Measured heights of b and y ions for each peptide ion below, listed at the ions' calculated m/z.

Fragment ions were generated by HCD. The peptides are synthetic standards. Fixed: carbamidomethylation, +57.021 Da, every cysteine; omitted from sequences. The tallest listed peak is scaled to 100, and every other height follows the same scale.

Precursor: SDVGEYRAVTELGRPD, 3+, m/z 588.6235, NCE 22
731.868: 100 <y13++>
781.402: 43 <y14++>
444.220: 22 <y4+>
638.836: 18 <y11++>
787.394: 18 <y7+>
203.066: 17 <b2+>
557.304: 16 <y5+>
302.135: 13 <b3+>
703.357: 11 <y12++>
686.347: 8 <y6+>
394.201: 7 <y7++>
231.098: 6 <y2+>
489.238: 6 <b9++>
604.283: 6 <b11++>
539.762: 5 <b10++>
878.400: 5 <b8+>
977.469: 5 <b9+>
439.704: 4 <b8++>
660.825: 4 <b12++>
838.916: 4 <y15++>
359.156: 3 <b4+>
488.199: 3 <b5+>
767.386: 3 <b14++>
1207.559: 3 <b11+>
279.156: 2 <y5++>
1078.516: 1 <b10+>

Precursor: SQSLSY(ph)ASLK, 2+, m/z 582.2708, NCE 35
216.098: 100 <b2+>
948.444: 100 <y8+>
748.328: 95 <y6+>
861.412: 36 <y7+>
347.229: 33 <y3+>
418.266: 29 <y4+>
661.296: 26 <y5+>
303.130: 25 <b3+>
147.113: 19 <y1+>
260.197: 12 <y2+>
431.210: 2 <y7++>
374.667: 1 <y6++>

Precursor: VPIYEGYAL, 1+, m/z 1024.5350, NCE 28
602.318: 100 <b5+>
822.403: 93 <b7+>
893.440: 86 <b8+>
659.340: 68 <b6+>
473.276: 58 <b4+>
310.213: 40 <b3+>
715.330: 36 <y6+>
925.467: 36 <y8+>
197.128: 34 <b2+>
552.266: 11 <y5+>
203.139: 7 <y2+>
366.202: 5 <y3+>
423.224: 4 <y4+>
828.414: 2 <y7+>

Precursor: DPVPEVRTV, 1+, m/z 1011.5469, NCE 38
896.520: 100 <y8+>
474.303: 28 <y4+>
700.399: 11 <y6+>
375.235: 9 <y3+>
213.087: 5 <b2+>
312.155: 4 <b3+>
219.134: 3 <y2+>
799.467: 2 <y7+>

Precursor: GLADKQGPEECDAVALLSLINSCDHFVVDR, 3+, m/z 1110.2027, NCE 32
1248.543: 100 <y10+>
1361.627: 81 <y11+>
772.410: 66 <y6+>
613.330: 57 <b6+>
1561.743: 53 <y13+>
1134.500: 42 <y9+>
771.349: 41 <b15++>
175.119: 36 <y1+>
686.296: 32 <b13++>
389.214: 27 <y3+>
1474.711: 27 <y12+>
488.283: 26 <y4+>
1358.639: 26 <y24++>
624.775: 23 <y10++>
1674.827: 23 <y14+>
681.317: 22 <y11++>
171.113: 20 <b2+>
357.177: 20 <b4+>
635.351: 20 <y5+>
670.352: 20 <b7+>
781.375: 20 <y13++>
290.146: 18 <y2+>
650.777: 18 <b12++>
929.978: 18 <y16++>
1300.547: 18 <b12+>
242.150: 16 <b3+>
485.272: 16 <b5+>
1047.468: 16 <y8+>
1470.653: 16 <b14+>
1541.690: 15 <b15+>
567.753: 14 <y9++>
887.437: 14 <y7+>
1858.948: 14 <y16+>
735.830: 12 <b14++>
1371.584: 12 <b13+>
737.859: 11 <y12++>
827.891: 11 <b16++>
1654.774: 11 <b16+>
1787.911: 11 <y15+>
1330.128: 9 <y23++>
837.917: 8 <y14++>
894.459: 8 <y15++>
386.709: 7 <y6++>
884.433: 7 <b17++>
979.512: 7 <y17++>
1221.586: 7 <b23++>

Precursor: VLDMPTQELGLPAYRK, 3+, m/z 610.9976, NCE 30
686.883: 100 <y12++>
634.367: 77 <y5+>
804.473: 48 <y7+>
328.187: 44 <b3+>
809.917: 44 <y14++>
213.160: 28 <b2+>
752.403: 27 <y13++>
917.557: 21 <y8+>
1046.599: 16 <y9+>
317.687: 12 <y5++>
866.459: 12 <y15++>
747.451: 9 <y6+>
638.356: 8 <y11++>
587.833: 7 <y10++>
1174.658: 6 <y10+>
537.314: 5 <y4+>
1275.706: 5 <y11+>
1372.758: 5 <y12+>
303.214: 4 <y2+>
466.277: 4 <y3+>
914.429: 4 <b8+>
147.113: 2 <y1+>
1084.534: 2 <b10+>
459.227: 1 <b4+>
785.386: 1 <b7+>

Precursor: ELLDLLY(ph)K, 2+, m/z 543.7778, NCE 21
731.338: 100 <y5+>
503.227: 75 <y3+>
844.422: 62 <y6+>
422.714: 53 <y6++>
616.311: 52 <y4+>
390.142: 46 <y2+>
243.134: 37 <b2+>
356.218: 7 <b3+>
147.113: 5 <y1+>
471.245: 5 <b4+>
584.329: 4 <b5+>
479.256: 3 <y7++>
697.413: 2 <b6+>
957.506: 1 <y7+>